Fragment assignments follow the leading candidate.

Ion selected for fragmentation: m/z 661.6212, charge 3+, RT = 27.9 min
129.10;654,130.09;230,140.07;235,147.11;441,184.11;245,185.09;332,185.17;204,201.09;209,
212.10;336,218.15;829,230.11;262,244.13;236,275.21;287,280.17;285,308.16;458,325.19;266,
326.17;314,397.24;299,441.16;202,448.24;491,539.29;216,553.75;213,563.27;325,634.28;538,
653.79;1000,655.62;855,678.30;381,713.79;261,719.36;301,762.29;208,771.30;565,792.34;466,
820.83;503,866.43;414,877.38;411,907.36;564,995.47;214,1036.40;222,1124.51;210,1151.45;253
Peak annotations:
129.10	y1-H2O
130.09	y1-NH3
147.11	y1
201.09	internal EA
212.10	b2-H2O
218.15	y2
230.11	b2
244.13	internal DK
325.19	b3-H2O
326.17	b3-NH3
448.24	y4
539.29	b5-H2O
563.27	y5
655.62	precursor-H2O+++
678.30	y6
713.79	y12++
762.29	y13-H2O++
771.30	y13++
792.34	y7
820.83	y14++
877.38	y15++
907.36	y8
1036.40	y9
1151.45	y10
Best candidate: QTLVDKM[Oxidation]DEDNDDTEAK
Probability: 0.99
Could also be: n/a
Modifications: oxidation on M7
Chemical formula: C78H127N21O37S
Theoretical neutral mass: 1981.8422 Da
Explained intensity: 64%
Cleavages seen: 13 of 16
Neutral mass: 1981.842 Da

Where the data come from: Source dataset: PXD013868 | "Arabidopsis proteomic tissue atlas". Species sampled: Arabidopsis thaliana. Conditions of this sample: strain: Columbia-0; genotype: wild type. Proteins were cut into peptides with trypsin. Instrument and fragmentation method: Q Exactive HF, HCD.